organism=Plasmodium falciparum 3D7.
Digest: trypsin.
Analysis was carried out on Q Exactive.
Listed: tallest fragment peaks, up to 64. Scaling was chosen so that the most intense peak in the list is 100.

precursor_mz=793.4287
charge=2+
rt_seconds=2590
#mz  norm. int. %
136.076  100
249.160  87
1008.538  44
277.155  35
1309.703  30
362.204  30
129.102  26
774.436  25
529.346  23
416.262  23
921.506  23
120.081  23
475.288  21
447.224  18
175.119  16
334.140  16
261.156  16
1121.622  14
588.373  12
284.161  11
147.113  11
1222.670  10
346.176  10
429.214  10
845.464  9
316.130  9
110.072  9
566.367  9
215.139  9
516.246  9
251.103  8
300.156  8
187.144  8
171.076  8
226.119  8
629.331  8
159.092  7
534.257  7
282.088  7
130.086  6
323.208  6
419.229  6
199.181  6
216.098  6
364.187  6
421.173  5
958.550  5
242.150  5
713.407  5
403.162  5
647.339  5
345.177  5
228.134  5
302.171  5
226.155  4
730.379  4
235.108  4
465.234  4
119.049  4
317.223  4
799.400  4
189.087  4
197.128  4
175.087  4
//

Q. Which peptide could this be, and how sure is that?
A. IYSTLSFGELLTNK (99%)

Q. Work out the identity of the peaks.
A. 120.08: F immonium; 129.10: y1-H2O; 130.09: y1-NH3; 136.08: Y immonium; 147.11: y1; 171.08: int. ST-H2O; 187.14: int. TL-CO; 189.09: int. ST; 197.13: int. TL-H2O; 215.14: int. TL; 216.10: int. TN; 235.11: int. SF; 249.16: a2; 251.10: int. YS; 261.16: y2; 277.16: b2; 284.16: int. STL-H2O; 300.16: int. GEL; 302.17: int. STL; 316.13: int. FGE-H2O; 334.14: int. FGE; 345.18: y3-NH3; 346.18: b3-H2O; 362.20: y3; 364.19: b3; 421.17: int. SFGE; 447.22: b4-H2O; 465.23: b4; 475.29: y4; 588.37: y5; 647.34: b6-H2O; 774.44: y7; 921.51: y8; 1008.54: y9; 1121.62: y10; 1222.67: y11; 1309.70: y12

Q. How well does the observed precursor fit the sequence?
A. Against the calculated m/z of 793.4272, the error is +1.8 ppm.

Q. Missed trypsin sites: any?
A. None.

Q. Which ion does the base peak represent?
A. Peak at m/z 136.076, assigned Y immonium: the immonium ion of tyrosine.

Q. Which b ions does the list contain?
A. b2, b3 and b4.